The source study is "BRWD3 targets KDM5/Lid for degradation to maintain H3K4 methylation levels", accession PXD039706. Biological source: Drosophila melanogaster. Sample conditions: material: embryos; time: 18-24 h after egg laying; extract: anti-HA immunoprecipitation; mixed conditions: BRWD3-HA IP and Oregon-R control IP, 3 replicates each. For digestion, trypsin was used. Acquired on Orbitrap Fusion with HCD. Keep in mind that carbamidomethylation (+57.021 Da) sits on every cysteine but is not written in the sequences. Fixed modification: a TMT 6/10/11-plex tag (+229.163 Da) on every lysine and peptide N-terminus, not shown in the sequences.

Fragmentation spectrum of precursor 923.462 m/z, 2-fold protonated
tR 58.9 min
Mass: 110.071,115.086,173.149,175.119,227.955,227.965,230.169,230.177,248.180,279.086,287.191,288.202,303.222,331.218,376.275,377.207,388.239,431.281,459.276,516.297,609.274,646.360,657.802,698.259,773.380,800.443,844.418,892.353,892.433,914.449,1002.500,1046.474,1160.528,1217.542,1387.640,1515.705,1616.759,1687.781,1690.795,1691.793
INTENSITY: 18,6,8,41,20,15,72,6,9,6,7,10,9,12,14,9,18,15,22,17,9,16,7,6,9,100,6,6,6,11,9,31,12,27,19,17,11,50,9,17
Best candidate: TGAGPCASDGGGPLMLR
Confidence: 99%
Calculated monoisotopic mass: 1844.9076 Da
Bond coverage: 11 of 16
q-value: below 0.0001
From protein: RH19136p (CG9645, Q8SY93)
Location: 457-473
Protein's organism: Drosophila melanogaster
Residues the ladder does not order: P5-C6, S8-D9, P13-M15
Ion assignments:
- 175.119: y1
- 230.169: whole tag
- 288.202: y2
- 303.222: a1
- 331.218: b1
- 388.239: b2
- 431.281: a3
- 459.276: b3
- 516.297: b4
- 773.380: b6
- 800.443: y8
- 844.418: b7
- 914.449: parent-H2O^2+
- 1002.500: y10
- 1046.474: b9
- 1160.528: b11
- 1217.542: b12
- 1387.640: y14
- 1515.705: y16